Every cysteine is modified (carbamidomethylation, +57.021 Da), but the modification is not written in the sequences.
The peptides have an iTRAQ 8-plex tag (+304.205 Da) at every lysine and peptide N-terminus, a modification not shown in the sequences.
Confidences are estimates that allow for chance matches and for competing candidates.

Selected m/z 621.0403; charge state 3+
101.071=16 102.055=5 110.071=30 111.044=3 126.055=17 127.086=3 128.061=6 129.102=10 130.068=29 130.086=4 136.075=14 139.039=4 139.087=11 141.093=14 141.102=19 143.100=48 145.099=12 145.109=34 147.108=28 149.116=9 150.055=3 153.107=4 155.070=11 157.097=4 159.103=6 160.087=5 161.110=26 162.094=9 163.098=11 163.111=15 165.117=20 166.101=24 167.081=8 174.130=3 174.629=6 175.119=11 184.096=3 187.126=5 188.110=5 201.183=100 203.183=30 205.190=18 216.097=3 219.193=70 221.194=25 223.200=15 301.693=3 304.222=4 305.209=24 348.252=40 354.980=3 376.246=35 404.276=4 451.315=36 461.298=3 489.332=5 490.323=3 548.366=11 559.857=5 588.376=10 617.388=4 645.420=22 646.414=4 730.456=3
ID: ALQKS(ph)PPK
P(correct): 0.99
Competing matches: nothing close
PTMs: phosphorylation on S5; Chemical formula: C60[13C]21H142N20[15N]3O23P; Precursor error: -0.6 ppm; Explained intensity: 21%; Bonds covered: 6 of 7; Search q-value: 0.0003; Organism: Drosophila melanogaster; Measured neutral mass: 1860.099 Da; Order not fixed by the main ion series: K4-S5
Matched peaks:
101.07,imm. Q
305.21,cleaved tag
348.25,a1
376.25,b1
451.32,y1
489.33,b2
548.37,y2
559.86,b5-H3PO4^2+
588.38,precursor-H3PO4^3+
617.39,b3
645.42,y3

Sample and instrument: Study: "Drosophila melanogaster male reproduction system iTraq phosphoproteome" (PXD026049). The sample material stems from Drosophila melanogaster. Digest: trypsin. MS2 spectra: HCD, acquired on Q Exactive HF.